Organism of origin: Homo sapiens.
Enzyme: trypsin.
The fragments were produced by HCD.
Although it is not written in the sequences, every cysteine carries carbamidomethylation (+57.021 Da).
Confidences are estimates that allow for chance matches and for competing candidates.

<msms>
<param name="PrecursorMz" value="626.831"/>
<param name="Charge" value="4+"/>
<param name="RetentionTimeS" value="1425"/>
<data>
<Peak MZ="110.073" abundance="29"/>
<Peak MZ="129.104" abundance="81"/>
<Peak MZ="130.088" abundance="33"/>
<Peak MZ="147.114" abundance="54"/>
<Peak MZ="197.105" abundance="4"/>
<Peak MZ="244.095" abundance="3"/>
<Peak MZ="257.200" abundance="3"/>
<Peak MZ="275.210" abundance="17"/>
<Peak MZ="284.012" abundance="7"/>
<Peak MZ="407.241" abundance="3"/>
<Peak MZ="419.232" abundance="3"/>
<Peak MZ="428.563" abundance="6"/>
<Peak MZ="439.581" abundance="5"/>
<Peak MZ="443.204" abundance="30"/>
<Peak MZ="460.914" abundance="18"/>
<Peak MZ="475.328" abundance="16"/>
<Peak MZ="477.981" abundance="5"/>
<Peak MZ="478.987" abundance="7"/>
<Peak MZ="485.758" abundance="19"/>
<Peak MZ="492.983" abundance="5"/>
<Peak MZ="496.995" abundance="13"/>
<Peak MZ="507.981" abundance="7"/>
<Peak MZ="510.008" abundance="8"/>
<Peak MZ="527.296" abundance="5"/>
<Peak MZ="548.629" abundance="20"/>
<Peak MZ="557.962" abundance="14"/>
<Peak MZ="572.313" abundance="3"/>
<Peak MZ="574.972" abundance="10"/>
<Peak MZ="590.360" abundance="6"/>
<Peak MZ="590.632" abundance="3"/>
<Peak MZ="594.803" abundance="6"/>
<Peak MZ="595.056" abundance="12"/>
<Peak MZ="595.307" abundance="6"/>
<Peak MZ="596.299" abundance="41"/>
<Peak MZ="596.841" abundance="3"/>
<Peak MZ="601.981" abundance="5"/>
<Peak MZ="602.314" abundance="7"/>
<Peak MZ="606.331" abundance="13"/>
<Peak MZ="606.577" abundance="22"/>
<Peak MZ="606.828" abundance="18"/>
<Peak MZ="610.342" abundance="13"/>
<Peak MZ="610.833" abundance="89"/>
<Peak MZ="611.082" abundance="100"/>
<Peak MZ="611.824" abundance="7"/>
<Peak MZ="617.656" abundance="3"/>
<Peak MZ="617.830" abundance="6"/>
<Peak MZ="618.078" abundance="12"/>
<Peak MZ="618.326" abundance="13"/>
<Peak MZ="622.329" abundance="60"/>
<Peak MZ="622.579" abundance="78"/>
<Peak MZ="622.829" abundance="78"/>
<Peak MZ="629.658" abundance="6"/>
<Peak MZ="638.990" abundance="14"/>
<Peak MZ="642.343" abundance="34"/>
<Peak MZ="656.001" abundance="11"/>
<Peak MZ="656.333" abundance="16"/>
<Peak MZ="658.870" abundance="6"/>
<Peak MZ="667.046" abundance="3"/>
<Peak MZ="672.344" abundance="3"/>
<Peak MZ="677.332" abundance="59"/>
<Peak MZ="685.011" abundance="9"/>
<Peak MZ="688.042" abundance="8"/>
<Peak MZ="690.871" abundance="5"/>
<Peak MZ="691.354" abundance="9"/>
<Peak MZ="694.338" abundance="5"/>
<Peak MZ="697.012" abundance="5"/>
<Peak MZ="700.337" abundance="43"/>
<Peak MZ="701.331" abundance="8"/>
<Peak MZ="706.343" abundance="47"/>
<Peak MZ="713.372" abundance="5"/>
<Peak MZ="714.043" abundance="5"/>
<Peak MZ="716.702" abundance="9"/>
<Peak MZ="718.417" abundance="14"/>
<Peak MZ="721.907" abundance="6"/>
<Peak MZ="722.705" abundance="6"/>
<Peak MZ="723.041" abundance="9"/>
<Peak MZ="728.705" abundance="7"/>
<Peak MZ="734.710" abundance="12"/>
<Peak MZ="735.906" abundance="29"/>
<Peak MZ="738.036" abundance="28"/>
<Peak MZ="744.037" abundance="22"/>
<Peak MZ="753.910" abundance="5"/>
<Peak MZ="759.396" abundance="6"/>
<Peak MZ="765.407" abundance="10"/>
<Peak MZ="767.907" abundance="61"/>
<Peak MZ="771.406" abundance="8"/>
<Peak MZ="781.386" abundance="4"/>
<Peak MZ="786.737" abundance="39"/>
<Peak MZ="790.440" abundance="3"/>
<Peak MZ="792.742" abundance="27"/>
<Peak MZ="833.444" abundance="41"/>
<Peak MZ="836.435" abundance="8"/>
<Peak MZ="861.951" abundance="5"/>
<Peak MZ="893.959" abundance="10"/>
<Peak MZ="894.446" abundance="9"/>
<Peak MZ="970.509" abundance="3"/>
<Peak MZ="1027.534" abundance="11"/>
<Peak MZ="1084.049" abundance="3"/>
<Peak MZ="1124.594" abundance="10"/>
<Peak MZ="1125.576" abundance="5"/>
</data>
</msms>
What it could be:
1) GRNDLKRPM[Oxidation]QAPPGHDQDSLKK - almost certain, 99%
Bond coverage: 13 of 21
Protein match: Golgi-associated PDZ and coiled-coil motif-containing protein (GOPC, Q9HD26)
Location: 258-279
Observed mass: 2503.295 Da
What each peak is:
110.073	immonium H
129.104	y1-H2O
130.088	y1-NH3
147.114	y1
197.105	b2-NH3
244.095	internal-DQ
257.200	y2-H2O
275.210	y2
428.563	b11³⁺
443.204	b4
460.914	b12³⁺
475.328	y4
485.758	y8²⁺
557.962	b15³⁺
590.360	y5
596.299	b16³⁺
602.314	y11-H2O²⁺
606.828	b10²⁺
610.833	parent-CH4SO⁴⁺
611.082	parent-CH4SO⁴⁺ M+1
622.329	parent-H2O⁴⁺
622.579	parent-NH3⁴⁺
622.829	parent-NH3⁴⁺ M+1
638.990	b17³⁺
642.343	b11²⁺
677.332	b18³⁺
688.042	y18³⁺
690.871	b12²⁺
706.343	b19³⁺
718.417	y6
744.037	b20³⁺
759.396	b14-NH3²⁺
767.907	b14²⁺
786.737	b21³⁺
833.444	y7
836.435	b15²⁺
893.959	b16²⁺
970.509	y8
1027.534	y9